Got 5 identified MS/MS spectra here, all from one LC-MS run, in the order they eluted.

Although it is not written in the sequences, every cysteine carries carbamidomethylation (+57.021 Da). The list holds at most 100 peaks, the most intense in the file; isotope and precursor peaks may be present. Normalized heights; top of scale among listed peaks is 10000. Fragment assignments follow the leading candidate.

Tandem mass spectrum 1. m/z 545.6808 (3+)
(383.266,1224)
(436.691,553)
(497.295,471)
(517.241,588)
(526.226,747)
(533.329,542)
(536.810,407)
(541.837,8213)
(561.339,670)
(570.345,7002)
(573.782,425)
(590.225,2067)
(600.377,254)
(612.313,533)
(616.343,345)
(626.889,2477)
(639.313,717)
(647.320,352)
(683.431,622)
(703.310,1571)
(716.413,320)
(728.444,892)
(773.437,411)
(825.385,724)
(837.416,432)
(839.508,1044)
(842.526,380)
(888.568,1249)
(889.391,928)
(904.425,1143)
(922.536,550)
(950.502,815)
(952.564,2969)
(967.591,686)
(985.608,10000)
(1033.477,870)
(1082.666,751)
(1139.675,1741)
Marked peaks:
888.568: y9
985.608: y10 +P
1082.666: y11 +P
541.837: y11^2
1139.675: y12 +G
570.345: y12^2
626.889: y13^2 +I
683.431: y14^2 +L
383.266: b4
967.591: y10-18
533.329: y11-17^2
561.339: y12-18^2
ID: GVLLIGPPGTGKTLLAK (prob. 0.90)
Intensity explained: 63%
Measured neutral mass: 1634.021 Da

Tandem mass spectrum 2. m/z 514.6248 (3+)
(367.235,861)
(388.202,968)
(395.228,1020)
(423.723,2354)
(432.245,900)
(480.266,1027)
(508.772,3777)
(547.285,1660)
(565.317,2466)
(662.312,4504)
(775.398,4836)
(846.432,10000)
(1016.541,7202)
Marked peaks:
547.285: y4
662.312: y5 +D
775.398: y6 +L
388.202: y6^2
846.432: y7 +A
423.723: y7^2
480.266: y8^2 +I
1016.541: y9 +G
508.772: y9^2
565.317: y10^2 +I
395.228: b4-18
ID: EAVLIGIALDDEKR (prob. 0.99)
Intensity explained: 96%
Measured neutral mass: 1540.853 Da

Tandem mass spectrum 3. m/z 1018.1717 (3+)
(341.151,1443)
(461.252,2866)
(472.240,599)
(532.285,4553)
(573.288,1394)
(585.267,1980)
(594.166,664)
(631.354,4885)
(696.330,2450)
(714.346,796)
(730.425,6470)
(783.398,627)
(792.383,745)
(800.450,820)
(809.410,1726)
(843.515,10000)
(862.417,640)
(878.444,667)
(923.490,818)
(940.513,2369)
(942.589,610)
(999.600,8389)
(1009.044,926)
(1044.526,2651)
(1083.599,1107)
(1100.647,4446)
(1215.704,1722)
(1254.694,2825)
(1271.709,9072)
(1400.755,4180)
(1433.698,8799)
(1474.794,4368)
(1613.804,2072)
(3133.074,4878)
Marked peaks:
461.252: y4
631.354: y6 +LG
730.425: y7 +V
843.515: y8 +I
942.589: y9 +V
1100.647: y11 +SA
472.240: b4
714.346: b6 +NQ
940.513: b8 +LL
1083.599: y11-17
341.151: b3-18
696.330: b6-18
809.410: b7-18
923.490: b8-17
ID: EQTLNQLLTEM(ox)DGFDSNSAVIVLGATNR (prob. 0.90)
Intensity explained: 40%
Measured neutral mass: 3051.493 Da

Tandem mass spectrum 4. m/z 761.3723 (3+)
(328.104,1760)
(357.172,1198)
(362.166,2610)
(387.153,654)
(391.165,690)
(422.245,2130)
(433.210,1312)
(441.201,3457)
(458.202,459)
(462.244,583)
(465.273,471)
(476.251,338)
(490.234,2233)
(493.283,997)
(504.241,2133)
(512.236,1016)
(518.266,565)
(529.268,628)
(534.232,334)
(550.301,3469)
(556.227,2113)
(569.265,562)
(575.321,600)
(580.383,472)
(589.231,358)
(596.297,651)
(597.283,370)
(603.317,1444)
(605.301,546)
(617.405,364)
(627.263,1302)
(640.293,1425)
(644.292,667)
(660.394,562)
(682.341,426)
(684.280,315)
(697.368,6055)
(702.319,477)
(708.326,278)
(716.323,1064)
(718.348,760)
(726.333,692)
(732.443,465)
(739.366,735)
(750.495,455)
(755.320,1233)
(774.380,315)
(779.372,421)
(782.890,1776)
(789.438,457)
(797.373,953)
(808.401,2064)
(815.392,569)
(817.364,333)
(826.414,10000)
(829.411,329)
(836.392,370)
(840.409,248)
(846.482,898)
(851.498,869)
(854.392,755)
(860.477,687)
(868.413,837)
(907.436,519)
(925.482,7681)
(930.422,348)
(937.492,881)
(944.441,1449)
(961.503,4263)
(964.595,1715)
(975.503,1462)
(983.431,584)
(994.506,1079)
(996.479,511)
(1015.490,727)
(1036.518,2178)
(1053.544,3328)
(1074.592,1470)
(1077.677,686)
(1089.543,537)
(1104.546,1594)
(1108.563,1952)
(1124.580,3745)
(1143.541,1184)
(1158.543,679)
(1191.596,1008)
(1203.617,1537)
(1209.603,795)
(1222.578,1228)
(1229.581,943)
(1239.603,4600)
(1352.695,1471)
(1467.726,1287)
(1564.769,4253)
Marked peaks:
422.245: y3 +FQK
493.283: y4 +A
550.301: y5 +G
697.368: y6 +F
826.414: y7 +E
925.482: y8 +V
1053.544: y9 +Q
1124.580: y10 +A
1239.603: y11 +D
1352.695: y12 +L
1467.726: y13 +D
1564.769: y14 +P
782.890: y14^2
840.409: y15^2 +D
362.166: b3 +DVF
433.210: b4 +A
490.234: b5 +G
603.317: b6 +I
718.348: b7 +D
815.392: b8 +P
930.422: b9 +D
1158.543: b11 +LD
1229.581: b12 +A
476.251: y4-17
808.401: y7-18
1036.518: y9-17
518.266: y9-18^2
1222.578: y11-17
774.380: y14-17^2
797.373: b8-18
575.321: a6
441.201: int(IDPD)
512.236: int(PDLDA)
640.293: int(PDLDAQ)
ID: DVFAGIDPDLDAQVEFGAFQK (prob. 0.99)
Intensity explained: 59%
Source protein: Photosystem II CP47 reaction center protein (psbB, P56777)
Measured neutral mass: 2281.095 Da
Probable second peptide in the scan: DVAVGKPIALIVEDAESIEAIK, 3+, precursor 760.76. Ions: y6 660.394, y7 789.438, b9 851.498, y8 860.477, y9 975.503, b11 1077.677, y10 1104.546, y11 1203.617

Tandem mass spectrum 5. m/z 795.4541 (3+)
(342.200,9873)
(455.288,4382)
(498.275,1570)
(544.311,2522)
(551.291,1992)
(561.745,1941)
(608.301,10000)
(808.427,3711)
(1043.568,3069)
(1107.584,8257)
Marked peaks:
551.291: y5
608.301: y6 +G
808.427: y8 +TV
1107.584: y11 +GIE
342.200: b3 +DIL
455.288: b4 +L
544.311: y6-64
ID: DILLLDVAPLTLGIETVGGVM(ox)TK (prob. 0.90)
Intensity explained: 86%
Measured neutral mass: 2383.340 Da

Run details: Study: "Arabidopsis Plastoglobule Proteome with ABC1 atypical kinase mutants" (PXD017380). Sample source (organism): Arabidopsis thaliana. Protease: trypsin. Acquisition was done on Q Exactive.